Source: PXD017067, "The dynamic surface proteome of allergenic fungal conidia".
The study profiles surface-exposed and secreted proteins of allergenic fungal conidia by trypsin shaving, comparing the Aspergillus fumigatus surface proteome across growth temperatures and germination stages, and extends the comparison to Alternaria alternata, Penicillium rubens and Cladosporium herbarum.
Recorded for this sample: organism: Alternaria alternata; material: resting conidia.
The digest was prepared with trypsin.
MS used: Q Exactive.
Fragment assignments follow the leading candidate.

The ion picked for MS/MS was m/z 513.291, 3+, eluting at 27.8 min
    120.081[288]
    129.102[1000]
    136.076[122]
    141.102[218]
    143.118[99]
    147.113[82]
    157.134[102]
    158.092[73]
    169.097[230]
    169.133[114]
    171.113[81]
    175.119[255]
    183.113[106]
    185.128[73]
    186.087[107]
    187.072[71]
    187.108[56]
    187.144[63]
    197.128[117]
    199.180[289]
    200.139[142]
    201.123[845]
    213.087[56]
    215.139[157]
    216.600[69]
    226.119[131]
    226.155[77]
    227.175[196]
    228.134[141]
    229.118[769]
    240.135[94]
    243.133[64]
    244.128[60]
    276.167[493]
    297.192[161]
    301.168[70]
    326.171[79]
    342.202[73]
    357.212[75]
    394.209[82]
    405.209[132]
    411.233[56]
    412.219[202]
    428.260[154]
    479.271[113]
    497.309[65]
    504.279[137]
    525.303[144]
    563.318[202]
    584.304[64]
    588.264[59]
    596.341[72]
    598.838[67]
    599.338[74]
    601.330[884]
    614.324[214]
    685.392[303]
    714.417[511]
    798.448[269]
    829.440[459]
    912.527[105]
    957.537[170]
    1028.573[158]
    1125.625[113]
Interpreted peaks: 141.102 [internal-AP-28] | 157.134 [internal-IA-28] | 158.092 [y1-17] | 169.097 [internal-AP] | 169.133 [internal-PV-28] | 175.119 [y1] | 185.128 [internal-IA] | 197.128 [internal-PV] | 200.139 [internal-AK] | 201.123 [a2] | 215.139 [internal-EI-28] | 229.118 [b2] | 240.135 [internal-APA] | 243.133 [internal-EI] | 244.128 [y4-17^2] | 276.167 [y2] | 297.192 [internal-PAK] | 301.168 [y5^2] | 326.171 [internal-DLP] | 342.202 [b3] | 357.212 [internal-KDL] | 405.209 [y3] | 412.219 [internal-PAKD] | 479.271 [y8^2] | 504.279 [y4] | 525.303 [internal-PAKDL] | 563.318 [y10^2] | 584.304 [y5-17] | 598.838 [y11^2] | 599.338 [y11^2 M+1] | 601.330 [y5] | 714.417 [y6] | 829.440 [y7] | 957.537 [y8] | 1028.573 [y9] | 1125.625 [y10]
ID: VEIAPAKDLPVETR
Confidence: 0.50
Could also be: VELAPAKDLPVETR (0.50)
The I/L forms fit the peaks equally well.
Measured neutral mass: 1536.851 Da